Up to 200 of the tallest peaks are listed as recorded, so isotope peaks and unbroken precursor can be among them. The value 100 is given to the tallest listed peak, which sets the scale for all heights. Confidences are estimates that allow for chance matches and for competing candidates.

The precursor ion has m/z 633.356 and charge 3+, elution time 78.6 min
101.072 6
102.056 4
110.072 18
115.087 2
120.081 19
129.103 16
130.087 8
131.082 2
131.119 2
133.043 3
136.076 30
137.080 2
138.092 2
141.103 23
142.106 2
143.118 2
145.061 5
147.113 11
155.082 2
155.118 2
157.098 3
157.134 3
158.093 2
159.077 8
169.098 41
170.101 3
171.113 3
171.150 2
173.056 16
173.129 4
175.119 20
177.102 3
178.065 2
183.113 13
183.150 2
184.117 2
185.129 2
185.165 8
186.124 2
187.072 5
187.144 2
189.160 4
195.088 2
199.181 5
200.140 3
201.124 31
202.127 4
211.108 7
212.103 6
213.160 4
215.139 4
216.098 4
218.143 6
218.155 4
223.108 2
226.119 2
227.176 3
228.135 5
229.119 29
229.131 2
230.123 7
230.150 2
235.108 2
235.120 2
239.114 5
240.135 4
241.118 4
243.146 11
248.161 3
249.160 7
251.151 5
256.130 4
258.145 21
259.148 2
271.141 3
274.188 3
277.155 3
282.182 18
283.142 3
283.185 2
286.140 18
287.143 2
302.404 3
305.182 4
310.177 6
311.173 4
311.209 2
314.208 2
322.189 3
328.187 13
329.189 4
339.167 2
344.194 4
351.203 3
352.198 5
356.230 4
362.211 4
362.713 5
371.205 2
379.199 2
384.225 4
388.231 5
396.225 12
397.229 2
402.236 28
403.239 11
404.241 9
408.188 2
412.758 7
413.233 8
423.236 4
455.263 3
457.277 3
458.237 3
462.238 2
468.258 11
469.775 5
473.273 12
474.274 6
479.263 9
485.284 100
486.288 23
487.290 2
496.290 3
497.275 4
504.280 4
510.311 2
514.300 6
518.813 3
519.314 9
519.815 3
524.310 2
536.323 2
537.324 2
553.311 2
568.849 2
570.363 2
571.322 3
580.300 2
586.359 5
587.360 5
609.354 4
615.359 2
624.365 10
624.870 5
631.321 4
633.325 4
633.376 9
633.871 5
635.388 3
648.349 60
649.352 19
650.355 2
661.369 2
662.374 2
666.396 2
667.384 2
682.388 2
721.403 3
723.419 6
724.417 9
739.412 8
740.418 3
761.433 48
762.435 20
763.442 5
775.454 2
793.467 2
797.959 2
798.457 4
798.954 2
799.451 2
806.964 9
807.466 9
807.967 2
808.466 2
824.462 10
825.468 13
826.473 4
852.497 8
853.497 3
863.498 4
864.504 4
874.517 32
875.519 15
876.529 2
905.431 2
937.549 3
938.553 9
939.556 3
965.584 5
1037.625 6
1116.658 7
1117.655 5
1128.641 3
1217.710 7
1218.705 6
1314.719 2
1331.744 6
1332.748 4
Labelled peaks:
175.119  y1
274.188  y2
388.231  y3
485.284  y4
243.146  y4(2+)
648.349  y5
761.433  y6
874.517  y7
1116.658  y8
1217.710  y9
609.354  y9(2+)
1331.744  y10
806.964  y13(2+)
173.056  b2
286.140  b3
158.093  y1-NH3
371.205  y3-NH3
468.258  y4-NH3
631.321  y5-NH3
1314.719  y10-NH3
797.959  y13-H2O(2+)
798.457  y13-NH3(2+)
145.061  a2
258.145  a3
141.103  int. PA-CO
143.118  int. GL-CO
157.134  int. AL-CO
169.098  int. PA
171.113  int. GL
185.129  int. AL
199.181  int. IL-CO
200.140  int. LN-CO
212.103  int. PN
216.098  int. NT
227.176  int. IL
228.135  int. LN
249.160  int. LY-CO
277.155  int. LY
282.182  int. LPA
311.173  int. PNV
344.194  int. TK[GG]
356.230  int. K[GG]I
396.225  int. PALN
457.277  int. TK[GG]I
458.237  int. NTK[GG]
487.290  int. ILYP
497.275  int. PALNT
570.363  int. TK[GG]IL
571.322  int. LNTK[GG]
739.412  int. PALNTK[GG]
136.076  imm Y
137.080  imm Y+i
142.106  int. PA-CO+i
170.101  int. PA+i
259.148  a3+i
283.185  int. LPA+i
287.143  b3+i
397.229  int. PALN+i
486.288  y4+i
649.352  y5+i
650.355  y5+2i
740.418  int. PALNTK[GG]+i
762.435  y6+i
763.442  y6+2i
798.954  y13-NH3(2+)+i
799.451  y13-NH3(2+)+2i
807.466  y13(2+)+i
807.967  y13(2+)+2i
808.466  y13(2+)+3i
875.519  y7+i
876.529  y7+2i
1117.655  y8+i
1218.705  y9+i
1332.748  y10+i
Shortlist:
- DGLPALNTK[GG]ILYPNVR (0.99)
Intensity explained: 53% | Bond coverage: 12 of 15 | From protein: Diacylglycerol kinase delta (DGKD, Q16760) | Taxon: Homo sapiens | Stretches of unproven order: D1-G2, P4-L6

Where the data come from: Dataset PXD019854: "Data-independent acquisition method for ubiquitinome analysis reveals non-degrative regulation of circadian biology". Organism: Homo sapiens. The sample: strain: U2OS; material: cells; treatment: MG132 (proteasome inhibitor); dose: 10 µM; time: 4 h; medium: DMEM with 10% fetal bovine serum; extract: diGly (K-ε-GG) antibody enrichment; fraction: pool P1. The peptides come from proteins digested with trypsin. Measured on Q Exactive (HCD).